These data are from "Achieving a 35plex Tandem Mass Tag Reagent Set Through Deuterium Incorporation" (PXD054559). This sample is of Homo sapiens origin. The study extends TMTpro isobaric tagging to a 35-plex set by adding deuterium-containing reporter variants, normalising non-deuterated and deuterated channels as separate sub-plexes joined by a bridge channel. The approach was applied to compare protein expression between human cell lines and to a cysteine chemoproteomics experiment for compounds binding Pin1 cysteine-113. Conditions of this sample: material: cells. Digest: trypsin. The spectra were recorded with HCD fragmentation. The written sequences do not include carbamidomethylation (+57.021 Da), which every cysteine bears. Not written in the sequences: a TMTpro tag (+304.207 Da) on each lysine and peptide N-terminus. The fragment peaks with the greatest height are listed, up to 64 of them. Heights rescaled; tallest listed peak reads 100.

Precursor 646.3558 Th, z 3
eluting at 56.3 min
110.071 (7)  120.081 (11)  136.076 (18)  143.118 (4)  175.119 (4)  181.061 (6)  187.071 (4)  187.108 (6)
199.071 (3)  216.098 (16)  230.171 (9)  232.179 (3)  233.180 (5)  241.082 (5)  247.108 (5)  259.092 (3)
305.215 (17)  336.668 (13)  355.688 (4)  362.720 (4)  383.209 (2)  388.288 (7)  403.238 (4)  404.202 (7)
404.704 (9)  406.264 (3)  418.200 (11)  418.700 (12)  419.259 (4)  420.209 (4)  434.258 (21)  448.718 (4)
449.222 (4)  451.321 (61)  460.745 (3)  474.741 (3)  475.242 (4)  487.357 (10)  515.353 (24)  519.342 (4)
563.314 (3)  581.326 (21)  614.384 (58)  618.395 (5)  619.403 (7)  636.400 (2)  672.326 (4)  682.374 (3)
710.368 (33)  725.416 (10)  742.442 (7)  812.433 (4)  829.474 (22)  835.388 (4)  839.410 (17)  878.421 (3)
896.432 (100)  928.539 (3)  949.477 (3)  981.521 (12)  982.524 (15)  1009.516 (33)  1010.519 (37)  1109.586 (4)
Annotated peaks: 120.081 (F immonium), 136.076 (Y immonium), 187.071 (internal EG), 187.108 (internal VS), 216.098 (internal SQ), 241.082 (internal EE-H2O), 259.092 (internal EE), 305.215 (whole tag), 406.264 (a1), 434.258 (b1), 451.321 (y1), 563.314 (b2-H2O), 581.326 (b2), 614.384 (y2), 682.374 (a3), 710.368 (b3), 725.416 (y3-NH3), 742.442 (y3), 829.474 (y4), 839.410 (b4), 878.421 (b5-H2O), 896.432 (b5), 928.539 (y5), 981.521 (a6), 982.524 (a6 13C), 1009.516 (b6), 1010.519 (b6 13C)
Rank 1: EFEEGLVSQYK
Chance of being right: 0.99
Calculated mass: 1936.0439 Da
Backbone bonds with an ion: 10 of 10
Source protein: Nucleolar complex protein 3 homolog (NOC3L, Q8WTT2)
Species: Homo sapiens
Precursor neutral mass: 1936.046 Da
Residues the ladder does not order: none